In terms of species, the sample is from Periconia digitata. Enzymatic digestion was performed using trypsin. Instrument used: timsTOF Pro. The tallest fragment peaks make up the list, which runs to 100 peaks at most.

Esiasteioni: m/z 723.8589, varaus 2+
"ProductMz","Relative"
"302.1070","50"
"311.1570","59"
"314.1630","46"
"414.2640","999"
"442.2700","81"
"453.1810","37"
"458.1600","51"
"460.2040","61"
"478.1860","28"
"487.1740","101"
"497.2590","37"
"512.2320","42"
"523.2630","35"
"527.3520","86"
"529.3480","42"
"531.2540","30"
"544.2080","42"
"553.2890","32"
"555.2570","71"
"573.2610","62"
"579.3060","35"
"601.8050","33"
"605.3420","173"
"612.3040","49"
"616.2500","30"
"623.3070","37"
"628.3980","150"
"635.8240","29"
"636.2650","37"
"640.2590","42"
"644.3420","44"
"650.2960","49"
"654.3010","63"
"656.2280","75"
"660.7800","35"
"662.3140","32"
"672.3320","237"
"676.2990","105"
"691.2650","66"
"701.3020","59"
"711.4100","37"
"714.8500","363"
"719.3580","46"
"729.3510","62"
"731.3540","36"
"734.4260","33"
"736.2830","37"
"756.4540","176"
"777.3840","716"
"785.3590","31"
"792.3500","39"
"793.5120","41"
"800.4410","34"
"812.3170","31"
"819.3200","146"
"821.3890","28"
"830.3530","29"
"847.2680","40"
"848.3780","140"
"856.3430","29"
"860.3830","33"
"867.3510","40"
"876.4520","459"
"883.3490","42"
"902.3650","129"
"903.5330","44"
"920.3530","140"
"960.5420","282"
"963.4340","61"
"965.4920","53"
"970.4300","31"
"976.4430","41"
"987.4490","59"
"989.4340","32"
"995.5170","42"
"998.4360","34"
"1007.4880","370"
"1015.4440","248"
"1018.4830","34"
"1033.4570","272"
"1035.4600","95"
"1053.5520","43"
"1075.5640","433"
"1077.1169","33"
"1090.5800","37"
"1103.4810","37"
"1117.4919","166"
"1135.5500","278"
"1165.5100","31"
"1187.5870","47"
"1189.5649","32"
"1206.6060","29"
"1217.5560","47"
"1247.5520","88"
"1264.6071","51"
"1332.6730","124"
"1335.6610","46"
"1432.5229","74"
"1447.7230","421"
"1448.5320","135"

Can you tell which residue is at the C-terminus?
Lysine (K)

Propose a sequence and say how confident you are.
GGAGEDGFQTIPLGK
ID confidence: secure, 99%
Close rivals: none

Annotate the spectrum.
y4 at 414.26, b6 at 487.17, y5 at 527.35, y6 at 628.40, b8 at 691.27, precursor-18^2+ at 714.85, y7 at 756.45, b9 at 819.32, b10-18 at 902.37, y8 at 903.53, b10 at 920.35, y9 at 960.54, b11-18 at 1015.44, b11 at 1033.46, y10 at 1075.56, y11-17 at 1187.59, y13 at 1332.67

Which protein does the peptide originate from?
COP9 signalosome complex subunit 5 (PDIGIT_LOCUS5421, A0A9W4UDN2), residues 202 to 216.

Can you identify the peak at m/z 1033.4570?
mz=1033.4570; ion=b11; description=the first 11 residues (GGAGEDGFQTI), charge 1+

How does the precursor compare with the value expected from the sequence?
The calculated value is m/z 723.8648, and the resulting error is -8.2 ppm.

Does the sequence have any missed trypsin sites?
Missed sites: 0.